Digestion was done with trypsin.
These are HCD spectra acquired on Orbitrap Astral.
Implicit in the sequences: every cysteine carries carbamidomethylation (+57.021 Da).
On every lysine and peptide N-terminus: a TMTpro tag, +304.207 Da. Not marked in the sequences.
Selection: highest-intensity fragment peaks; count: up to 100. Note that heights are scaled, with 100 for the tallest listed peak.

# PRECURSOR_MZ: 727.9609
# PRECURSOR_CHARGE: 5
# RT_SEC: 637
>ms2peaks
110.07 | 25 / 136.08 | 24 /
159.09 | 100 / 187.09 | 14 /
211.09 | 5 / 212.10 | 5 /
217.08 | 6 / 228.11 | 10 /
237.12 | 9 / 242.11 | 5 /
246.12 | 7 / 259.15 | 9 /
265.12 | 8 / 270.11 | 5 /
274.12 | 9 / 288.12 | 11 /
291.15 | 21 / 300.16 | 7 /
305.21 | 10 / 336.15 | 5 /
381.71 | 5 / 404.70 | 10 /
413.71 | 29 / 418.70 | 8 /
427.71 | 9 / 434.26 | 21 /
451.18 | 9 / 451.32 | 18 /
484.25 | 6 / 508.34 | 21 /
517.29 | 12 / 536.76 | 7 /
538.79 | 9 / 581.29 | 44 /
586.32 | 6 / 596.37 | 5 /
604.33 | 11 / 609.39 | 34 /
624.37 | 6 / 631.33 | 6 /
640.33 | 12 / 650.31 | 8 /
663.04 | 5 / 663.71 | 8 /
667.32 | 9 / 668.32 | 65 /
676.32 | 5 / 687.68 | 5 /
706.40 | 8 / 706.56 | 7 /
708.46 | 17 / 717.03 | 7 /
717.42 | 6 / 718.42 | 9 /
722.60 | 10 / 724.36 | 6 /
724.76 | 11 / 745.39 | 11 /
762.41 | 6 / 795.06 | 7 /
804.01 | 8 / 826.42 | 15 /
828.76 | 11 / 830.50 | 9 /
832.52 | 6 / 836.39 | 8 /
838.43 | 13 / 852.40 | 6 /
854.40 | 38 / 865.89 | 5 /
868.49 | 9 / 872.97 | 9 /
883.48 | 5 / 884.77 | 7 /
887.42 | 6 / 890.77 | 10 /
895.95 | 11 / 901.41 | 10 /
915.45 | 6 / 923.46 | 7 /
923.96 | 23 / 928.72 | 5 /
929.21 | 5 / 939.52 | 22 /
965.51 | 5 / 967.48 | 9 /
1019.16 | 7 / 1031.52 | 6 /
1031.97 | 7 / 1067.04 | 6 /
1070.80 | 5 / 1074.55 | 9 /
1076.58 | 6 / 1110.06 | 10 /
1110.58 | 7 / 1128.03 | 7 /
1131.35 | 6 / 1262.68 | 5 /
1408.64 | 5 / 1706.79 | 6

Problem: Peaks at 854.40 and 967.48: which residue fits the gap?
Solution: Difference 113.08, in line with leucine or isoleucine (L/I) (residue mass 113.08).

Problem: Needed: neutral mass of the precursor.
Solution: With 1.00728 as the proton mass, (m/z − 1.00728) × 5 = 3634.768 Da.

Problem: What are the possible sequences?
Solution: EM(+15.99)SWIADTYASTIGHYDINAHACVTGK - 99%

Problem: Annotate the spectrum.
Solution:
ion	m/z
y1	451.32
y2	508.34
y3	609.39
y4	708.46
y5	868.49
y6	939.52
y7	1076.58
y7^2	538.79
y9^2	631.33
y11^2	745.39
y14^2	923.96
y16^3	687.68
y17^2	1074.55
y18^2	1110.06
y25^3	1019.16
b1	434.26
b2	581.29
b3	668.32
b4	854.40
b5	967.48
y14-NH3^2	915.45
b2-CH4SO	517.29
b3-CH4SO	604.33
b3-H2O	650.31
b4-H2O	836.39
a3	640.33
parent-H2O^5	724.36
internal DT	217.08
internal TY-CO	237.12
internal SW-CO	246.12
internal TY	265.12
internal ADT-H2O	270.11
internal SW	274.12
internal ADT	288.12
internal IAD	300.16
internal TYA	336.15
internal ADTY	451.18
Imm-H	110.07
Imm-Y	136.08
Imm-W	159.09
intact tag	305.21

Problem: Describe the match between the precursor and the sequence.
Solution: Taking 727.9609 as the calculated m/z, the error equals 0.0 ppm.

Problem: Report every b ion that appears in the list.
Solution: b1, b2, b3, b4 and b5.

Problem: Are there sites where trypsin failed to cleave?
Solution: None present.